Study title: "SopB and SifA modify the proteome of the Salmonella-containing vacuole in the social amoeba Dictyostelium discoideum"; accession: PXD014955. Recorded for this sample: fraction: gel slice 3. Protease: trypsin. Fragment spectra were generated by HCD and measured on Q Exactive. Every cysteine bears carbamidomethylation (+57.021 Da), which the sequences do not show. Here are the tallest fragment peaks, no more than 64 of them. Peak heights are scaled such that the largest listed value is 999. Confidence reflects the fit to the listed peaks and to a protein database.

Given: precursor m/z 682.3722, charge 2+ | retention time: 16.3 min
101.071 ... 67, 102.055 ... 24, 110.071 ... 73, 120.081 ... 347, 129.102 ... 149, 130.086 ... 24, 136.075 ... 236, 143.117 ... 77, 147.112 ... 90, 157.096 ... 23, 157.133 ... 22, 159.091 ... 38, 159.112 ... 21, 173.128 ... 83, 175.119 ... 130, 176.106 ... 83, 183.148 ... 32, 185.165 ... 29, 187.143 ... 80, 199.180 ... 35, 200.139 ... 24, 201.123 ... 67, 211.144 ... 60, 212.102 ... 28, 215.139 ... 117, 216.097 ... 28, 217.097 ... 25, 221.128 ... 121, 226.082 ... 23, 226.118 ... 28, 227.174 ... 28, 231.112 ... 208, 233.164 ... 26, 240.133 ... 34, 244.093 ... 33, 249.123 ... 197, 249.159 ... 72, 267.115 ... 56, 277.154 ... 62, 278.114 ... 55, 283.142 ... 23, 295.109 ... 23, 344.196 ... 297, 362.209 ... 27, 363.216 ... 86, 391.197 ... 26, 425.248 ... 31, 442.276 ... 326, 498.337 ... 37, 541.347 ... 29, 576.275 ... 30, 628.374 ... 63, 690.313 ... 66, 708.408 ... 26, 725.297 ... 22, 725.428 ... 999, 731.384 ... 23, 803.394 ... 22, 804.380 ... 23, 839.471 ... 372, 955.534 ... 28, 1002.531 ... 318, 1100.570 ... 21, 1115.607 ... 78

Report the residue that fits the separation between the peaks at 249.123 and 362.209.
The observed gap, 113.086, agrees with the residue mass of leucine or isoleucine (L/I), 113.084.

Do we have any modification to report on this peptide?
Modifications to report: none.

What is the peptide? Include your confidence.
FTIYNPSVPLGR (confidence 99%)

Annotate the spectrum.
| m/z | ion |
|---|---|
| 120.081 | F immonium |
| 136.075 | Y immonium |
| 175.119 | y1 |
| 183.148 | internal PL-CO |
| 187.143 | internal TI-CO |
| 211.144 | internal PL |
| 212.102 | internal NP |
| 215.139 | internal TI |
| 221.128 | a2 |
| 231.112 | b2-H2O |
| 249.123 | b2 |
| 249.159 | internal IY-CO |
| 277.154 | internal IY |
| 278.114 | internal YN |
| 344.196 | b3-H2O |
| 362.209 | b3 |
| 363.216 | y7++ |
| 391.197 | internal IYN |
| 425.248 | y4-NH3 |
| 442.276 | y4 |
| 541.347 | y5 |
| 628.374 | y6 |
| 708.408 | y7-NH3 |
| 725.428 | y7 |
| 839.471 | y8 |
| 1002.531 | y9 |
| 1115.607 | y10 |